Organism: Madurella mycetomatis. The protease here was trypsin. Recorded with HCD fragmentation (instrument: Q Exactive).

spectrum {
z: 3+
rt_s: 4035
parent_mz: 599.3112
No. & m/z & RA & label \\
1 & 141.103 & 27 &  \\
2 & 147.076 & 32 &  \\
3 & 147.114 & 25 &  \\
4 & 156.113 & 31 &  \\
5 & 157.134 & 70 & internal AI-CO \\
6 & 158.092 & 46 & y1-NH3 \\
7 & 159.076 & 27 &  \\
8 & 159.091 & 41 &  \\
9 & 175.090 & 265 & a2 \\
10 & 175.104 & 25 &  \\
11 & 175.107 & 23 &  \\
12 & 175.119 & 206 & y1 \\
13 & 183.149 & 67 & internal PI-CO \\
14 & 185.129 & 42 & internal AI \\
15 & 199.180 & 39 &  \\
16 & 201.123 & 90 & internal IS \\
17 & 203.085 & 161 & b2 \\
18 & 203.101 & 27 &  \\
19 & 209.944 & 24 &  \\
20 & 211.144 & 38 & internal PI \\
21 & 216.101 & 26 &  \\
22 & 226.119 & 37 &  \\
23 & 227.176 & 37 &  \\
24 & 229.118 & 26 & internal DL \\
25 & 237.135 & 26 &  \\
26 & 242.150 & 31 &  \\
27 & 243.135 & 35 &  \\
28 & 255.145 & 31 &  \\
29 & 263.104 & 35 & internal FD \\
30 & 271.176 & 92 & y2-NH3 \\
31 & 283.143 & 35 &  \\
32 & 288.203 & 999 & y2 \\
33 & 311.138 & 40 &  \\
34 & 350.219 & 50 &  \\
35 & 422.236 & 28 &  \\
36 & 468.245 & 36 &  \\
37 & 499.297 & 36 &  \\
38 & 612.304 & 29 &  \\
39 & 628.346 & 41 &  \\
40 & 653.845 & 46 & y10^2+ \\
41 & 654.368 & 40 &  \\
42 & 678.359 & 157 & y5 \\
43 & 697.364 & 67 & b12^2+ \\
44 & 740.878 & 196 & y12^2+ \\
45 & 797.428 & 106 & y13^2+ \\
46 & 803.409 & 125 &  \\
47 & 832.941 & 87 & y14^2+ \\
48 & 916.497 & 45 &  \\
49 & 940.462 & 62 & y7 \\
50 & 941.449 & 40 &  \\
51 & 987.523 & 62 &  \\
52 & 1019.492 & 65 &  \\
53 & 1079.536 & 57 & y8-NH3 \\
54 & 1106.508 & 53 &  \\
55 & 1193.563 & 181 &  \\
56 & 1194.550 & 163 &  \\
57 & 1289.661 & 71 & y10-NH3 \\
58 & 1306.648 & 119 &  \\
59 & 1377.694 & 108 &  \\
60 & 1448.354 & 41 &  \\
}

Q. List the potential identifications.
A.
1. MAISSPIRFDFQDLR: 99%

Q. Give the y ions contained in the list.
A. y1, y2, y5, y7, y10, y12, y13 and y14.

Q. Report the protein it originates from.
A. Eukaryotic translation initiation factor 3 subunit M (MMYC01_205045, A0A175W2W9), residues 325 to 339.